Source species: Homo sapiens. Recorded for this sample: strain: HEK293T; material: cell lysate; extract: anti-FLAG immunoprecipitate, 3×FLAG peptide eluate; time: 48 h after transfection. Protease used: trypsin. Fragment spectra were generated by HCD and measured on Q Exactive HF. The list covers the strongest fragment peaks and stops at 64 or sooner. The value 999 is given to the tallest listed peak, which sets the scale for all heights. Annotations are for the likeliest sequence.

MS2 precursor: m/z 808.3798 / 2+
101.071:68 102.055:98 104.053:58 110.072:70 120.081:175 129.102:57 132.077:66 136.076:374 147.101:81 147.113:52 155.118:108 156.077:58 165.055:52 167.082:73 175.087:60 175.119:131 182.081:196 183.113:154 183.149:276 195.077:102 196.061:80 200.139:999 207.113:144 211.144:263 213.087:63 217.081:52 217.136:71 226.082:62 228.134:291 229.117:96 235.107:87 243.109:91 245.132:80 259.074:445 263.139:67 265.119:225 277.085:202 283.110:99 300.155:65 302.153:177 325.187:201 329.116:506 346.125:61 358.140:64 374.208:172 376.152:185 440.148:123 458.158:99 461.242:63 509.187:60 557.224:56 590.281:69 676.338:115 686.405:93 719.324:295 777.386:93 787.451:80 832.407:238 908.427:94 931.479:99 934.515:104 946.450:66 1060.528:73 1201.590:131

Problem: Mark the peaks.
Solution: 102.055 E immonium | 104.053 M immonium | 136.076 Y immonium | 182.081 y1 | 200.139 a2 | 228.134 b2 | 265.119 y2-64 | 325.187 b3 | 329.116 y2 | 346.125 int SEE | 358.140 int VEM[Oxidation]-18 | 374.208 int PIY | 376.152 int VEM[Oxidation] | 440.148 y3-18 | 458.158 y3 | 461.242 int PIYS | 509.187 int YSEE | 557.224 y4 | 590.281 int PIYSE | 719.324 int PIYSEE | 946.450 b8

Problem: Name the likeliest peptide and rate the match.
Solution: NLPIYSEEIVEM[Oxidation]Y (very strong, 99%)